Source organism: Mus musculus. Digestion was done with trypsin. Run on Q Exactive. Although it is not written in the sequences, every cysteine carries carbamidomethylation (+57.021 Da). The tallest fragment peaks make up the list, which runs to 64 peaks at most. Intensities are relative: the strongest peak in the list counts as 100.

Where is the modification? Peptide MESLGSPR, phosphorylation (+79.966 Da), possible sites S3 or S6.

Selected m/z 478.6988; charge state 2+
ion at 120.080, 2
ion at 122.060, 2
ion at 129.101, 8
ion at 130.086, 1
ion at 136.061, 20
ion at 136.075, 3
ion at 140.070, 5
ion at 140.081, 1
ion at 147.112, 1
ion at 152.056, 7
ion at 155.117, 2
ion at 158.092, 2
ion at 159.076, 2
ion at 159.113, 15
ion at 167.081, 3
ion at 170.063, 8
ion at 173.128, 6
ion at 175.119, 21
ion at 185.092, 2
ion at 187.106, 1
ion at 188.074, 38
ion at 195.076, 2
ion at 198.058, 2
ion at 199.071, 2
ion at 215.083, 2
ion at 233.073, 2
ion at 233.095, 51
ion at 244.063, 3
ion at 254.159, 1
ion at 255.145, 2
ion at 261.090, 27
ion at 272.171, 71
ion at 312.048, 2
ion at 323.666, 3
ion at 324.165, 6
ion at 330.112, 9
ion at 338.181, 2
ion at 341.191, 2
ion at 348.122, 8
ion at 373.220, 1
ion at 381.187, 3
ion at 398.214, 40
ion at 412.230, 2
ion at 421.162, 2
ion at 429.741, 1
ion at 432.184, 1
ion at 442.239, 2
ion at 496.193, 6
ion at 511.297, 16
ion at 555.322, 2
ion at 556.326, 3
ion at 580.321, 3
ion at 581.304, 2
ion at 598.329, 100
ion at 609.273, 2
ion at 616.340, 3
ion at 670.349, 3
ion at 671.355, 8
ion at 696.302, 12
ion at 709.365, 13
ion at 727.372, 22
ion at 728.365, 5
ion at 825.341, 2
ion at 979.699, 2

Looking at b3 at 348.122, y4 at 496.193 and y5 at 609.273, the match is with S6, not with S3. The position is S6, as in MESLGS(+79.97)PR.

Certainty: confident
Peak labels: {"598.329": "y6-H3PO4", "272.171": "y2", "233.095": "a2", "398.214": "y4-H3PO4", "261.090": "b2", "727.372": "y7-H3PO4", "175.119": "y1", "511.297": "y5-H3PO4", "696.302": "y6", "330.112": "b3-H2O", "348.122": "b3", "496.193": "y4", "609.273": "y5", "255.145": "y2-NH3", "341.191": "y3-H3PO4", "421.162": "y3-H2O", "158.092": "y1-NH3", "825.341": "y7", "254.159": "y2-H2O"}